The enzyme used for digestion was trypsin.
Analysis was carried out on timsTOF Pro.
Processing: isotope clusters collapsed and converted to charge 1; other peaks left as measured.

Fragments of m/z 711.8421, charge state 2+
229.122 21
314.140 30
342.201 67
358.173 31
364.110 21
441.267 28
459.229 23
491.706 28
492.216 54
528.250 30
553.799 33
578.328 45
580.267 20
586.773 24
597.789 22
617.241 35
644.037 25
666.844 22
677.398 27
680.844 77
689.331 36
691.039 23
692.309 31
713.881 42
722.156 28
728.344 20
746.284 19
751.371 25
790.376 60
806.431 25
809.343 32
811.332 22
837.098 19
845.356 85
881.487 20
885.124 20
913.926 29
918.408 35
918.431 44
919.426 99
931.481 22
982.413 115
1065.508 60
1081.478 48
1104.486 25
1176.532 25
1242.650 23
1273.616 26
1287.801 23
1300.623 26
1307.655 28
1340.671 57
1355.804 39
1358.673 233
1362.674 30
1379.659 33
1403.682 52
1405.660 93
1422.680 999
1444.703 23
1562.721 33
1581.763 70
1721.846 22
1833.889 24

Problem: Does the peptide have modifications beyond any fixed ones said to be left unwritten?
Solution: Yes (carbamidomethylation on C9 and oxidation on M10).

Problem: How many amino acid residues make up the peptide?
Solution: 11 residues.

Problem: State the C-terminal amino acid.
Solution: Lysine (K)

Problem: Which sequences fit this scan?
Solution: DLLVHVEYC[Carbamidomethyl]M[Oxidation]K, very high

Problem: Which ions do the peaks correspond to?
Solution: 229.122 (b2) | 342.201 (b3) | 441.267 (b4) | 491.706 (y7^2) | 578.328 (b5) | 597.789 (y9^2) | 617.241 (y4) | 677.398 (b6) | 746.284 (y5) | 806.431 (b7) | 845.356 (y6) | 918.408 (y7-CH4SO) | 982.413 (y7) | 1081.478 (y8) | 1176.532 (y9-H2O) | 1307.655 (y10) | 1422.680 (precursor)